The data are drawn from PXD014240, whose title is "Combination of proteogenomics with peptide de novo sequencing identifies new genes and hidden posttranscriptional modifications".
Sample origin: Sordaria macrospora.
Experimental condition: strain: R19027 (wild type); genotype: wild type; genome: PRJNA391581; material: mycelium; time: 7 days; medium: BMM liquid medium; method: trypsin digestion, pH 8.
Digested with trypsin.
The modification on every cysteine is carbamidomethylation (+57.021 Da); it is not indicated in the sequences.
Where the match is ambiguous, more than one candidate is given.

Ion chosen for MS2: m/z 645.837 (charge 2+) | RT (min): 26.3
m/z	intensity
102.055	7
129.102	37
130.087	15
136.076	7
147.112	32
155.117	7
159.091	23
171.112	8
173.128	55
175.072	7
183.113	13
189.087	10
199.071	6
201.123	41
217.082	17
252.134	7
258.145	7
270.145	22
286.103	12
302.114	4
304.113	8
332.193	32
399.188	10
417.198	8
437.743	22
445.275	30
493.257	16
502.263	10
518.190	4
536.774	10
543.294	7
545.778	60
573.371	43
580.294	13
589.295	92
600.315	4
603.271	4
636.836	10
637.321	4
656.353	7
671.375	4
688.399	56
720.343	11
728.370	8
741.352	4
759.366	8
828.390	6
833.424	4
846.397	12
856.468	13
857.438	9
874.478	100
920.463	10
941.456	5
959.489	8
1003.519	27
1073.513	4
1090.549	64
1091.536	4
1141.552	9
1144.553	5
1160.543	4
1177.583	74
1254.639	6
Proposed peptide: ISSEWDKLGQK - 99%
Monoisotopic mass: 1289.6616 Da; Backbone bonds with an ion: 9 of 10
Peaks accounted for:
102.055	7	E immonium
129.102	37	y1-H2O
130.087	15	y1-NH3
136.076	7	unassigned
147.112	32	y1
155.117	7	unassigned
159.091	23	W immonium
171.112	8	int(LG)
173.128	55	a2
175.072	7	int(SS)
183.113	13	b2-H2O
189.087	10	int(SE-CO)
199.071	6	int(SE-H2O)
201.123	41	b2
217.082	17	int(SE)
252.134	7	unassigned
258.145	7	y2-NH3
270.145	22	b3-H2O
286.103	12	int(SSE-H2O)
302.114	4	int(WD)
304.113	8	int(SSE)
332.193	32	y3
399.188	10	b4-H2O
417.198	8	b4
437.743	22	y7 2+
445.275	30	y4
493.257	16	y8-H2O 2+
502.263	10	y8 2+
518.190	4	int(SEWD)
536.774	10	y9-H2O 2+
543.294	7	int(WDKL)
545.778	60	y9 2+
573.371	43	y5
580.294	13	y10-H2O 2+
589.295	92	y10 2+
600.315	4	unassigned
603.271	4	b5
636.836	10	precursor-H2O 2+
637.321	4	precursor-NH3 2+
656.353	7	unassigned
671.375	4	y6-NH3
688.399	56	y6
720.343	11	unassigned
728.370	8	unassigned
741.352	4	unassigned
759.366	8	unassigned
828.390	6	b7-H2O
833.424	4	unassigned
846.397	12	b7
856.468	13	y7-H2O
857.438	9	unassigned
874.478	100	y7
920.463	10	unassigned
941.456	5	unassigned
959.489	8	b8
1003.519	27	y8
1073.513	4	unassigned
1090.549	64	y9
1091.536	4	unassigned
1141.552	9	unassigned
1144.553	5	b10
1160.543	4	unassigned
1177.583	74	y10
1254.639	6	unassigned